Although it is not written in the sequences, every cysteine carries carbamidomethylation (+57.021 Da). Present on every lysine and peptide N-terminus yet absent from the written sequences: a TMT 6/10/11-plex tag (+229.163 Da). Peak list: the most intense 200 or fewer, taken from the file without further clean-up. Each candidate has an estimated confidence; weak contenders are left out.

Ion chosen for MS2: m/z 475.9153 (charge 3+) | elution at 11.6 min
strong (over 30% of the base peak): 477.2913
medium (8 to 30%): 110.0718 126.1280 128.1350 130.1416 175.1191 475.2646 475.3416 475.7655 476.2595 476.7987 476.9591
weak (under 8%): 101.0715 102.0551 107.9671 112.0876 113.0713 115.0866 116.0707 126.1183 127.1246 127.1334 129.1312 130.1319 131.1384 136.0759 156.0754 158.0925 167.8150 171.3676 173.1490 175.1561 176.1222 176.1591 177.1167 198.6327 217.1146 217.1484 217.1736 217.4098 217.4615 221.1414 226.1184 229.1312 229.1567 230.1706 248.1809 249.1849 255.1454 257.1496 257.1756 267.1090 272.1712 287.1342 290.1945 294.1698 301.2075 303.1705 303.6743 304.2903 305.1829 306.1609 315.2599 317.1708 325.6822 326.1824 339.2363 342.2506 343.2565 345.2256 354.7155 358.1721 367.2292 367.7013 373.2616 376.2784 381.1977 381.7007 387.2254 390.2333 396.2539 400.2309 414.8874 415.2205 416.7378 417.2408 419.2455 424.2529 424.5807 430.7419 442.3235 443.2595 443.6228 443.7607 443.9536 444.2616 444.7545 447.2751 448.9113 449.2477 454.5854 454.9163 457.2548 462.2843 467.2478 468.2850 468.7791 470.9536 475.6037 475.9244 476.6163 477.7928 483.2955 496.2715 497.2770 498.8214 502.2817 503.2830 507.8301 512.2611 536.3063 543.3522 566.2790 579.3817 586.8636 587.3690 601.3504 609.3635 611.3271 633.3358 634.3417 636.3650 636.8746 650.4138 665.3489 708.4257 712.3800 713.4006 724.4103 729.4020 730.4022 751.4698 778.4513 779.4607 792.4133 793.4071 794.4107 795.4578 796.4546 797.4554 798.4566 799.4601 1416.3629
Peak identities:
y1 +R 175.1191
y2 +M 306.1609
y3 +L 419.2455
y4 +M(+15.99) 566.2790
y5 +V 665.3489
y6 +Q 793.4071
b1 +H 367.2292
b2 +E 496.2715
b3 +H 633.3358
b3++ 317.1708
b4++ +Q 381.1977
y1-NH3 158.0925
y4-CH4SO 502.2817
y5-CH4SO 601.3504
a1 339.2363
parent-CH4SO+++ 454.5854
Q immonium 101.0715
E immonium 102.0551
H immonium 110.0718
R-NH3 immonium 112.0876
whole tag 230.1706
reporter 126.1183
reporter 126.1280
reporter 127.1246
reporter 127.1334
reporter 128.1350
reporter 129.1312
reporter 130.1319
reporter 130.1416
reporter 131.1384
y1 isotope 176.1222
b4++ isotope 381.7007
parent-CH4SO+++ isotope 454.9163
b2 isotope 497.2770
y4-CH4SO isotope 503.2830
b3 isotope 634.3417
y6 isotope 794.4107
Hits:
- HEHQVM(+15.99)LMR	0.99
Formula: C57[13C]4H101N18[15N]O16S2 | Monoisotopic mass: 1424.7220 Da | Precursor error: +1.5 ppm | Matched intensity: 27% | Bonds covered: 8 of 8 | Residues the ladder does not order: none

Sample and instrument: The material is from Rattus norvegicus. Protease: trypsin. Instrument = Q Exactive HF; fragmentation = HCD.